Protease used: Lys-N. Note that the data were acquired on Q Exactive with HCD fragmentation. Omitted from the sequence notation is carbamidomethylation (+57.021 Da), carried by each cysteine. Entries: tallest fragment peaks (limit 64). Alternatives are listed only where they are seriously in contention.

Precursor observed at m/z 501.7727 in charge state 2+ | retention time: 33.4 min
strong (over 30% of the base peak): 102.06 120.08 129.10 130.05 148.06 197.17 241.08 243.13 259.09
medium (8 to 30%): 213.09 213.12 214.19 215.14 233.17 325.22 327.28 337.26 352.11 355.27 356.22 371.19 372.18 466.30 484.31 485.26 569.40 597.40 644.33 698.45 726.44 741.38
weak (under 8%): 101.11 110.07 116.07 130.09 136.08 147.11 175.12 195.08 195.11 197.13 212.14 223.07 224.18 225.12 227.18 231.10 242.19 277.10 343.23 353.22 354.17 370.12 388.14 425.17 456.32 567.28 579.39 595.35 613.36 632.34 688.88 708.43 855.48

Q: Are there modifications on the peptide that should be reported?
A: No.

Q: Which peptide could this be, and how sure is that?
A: KILELEEE - 99%

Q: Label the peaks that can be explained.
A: y1 at 148.06, y2 at 277.10, b2 at 242.19, b3 at 355.27, b4 at 484.31, b5 at 597.40, b6 at 726.44, b7 at 855.48, y1-H2O at 130.05, y2-H2O at 259.09, y3-H2O at 388.14, b2-H2O at 224.18, b3-H2O at 337.26, b4-H2O at 466.30, b5-H2O at 579.39, b6-H2O at 708.43, a1 at 101.11, a2 at 214.19, a3 at 327.28, a4 at 456.32, a5 at 569.40, a6 at 698.45, internal-ELE-H2O at 354.17, internal-ILE at 356.22, internal-ELE at 372.18, internal-LELE at 485.26, immonium E at 102.06

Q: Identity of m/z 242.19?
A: The signal at m/z 242.19 is annotated b2: the first 2 residues (KI), charge 1+.

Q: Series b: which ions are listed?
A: b2, b3, b4, b5, b6 and b7.

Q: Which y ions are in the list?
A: y1 and y2.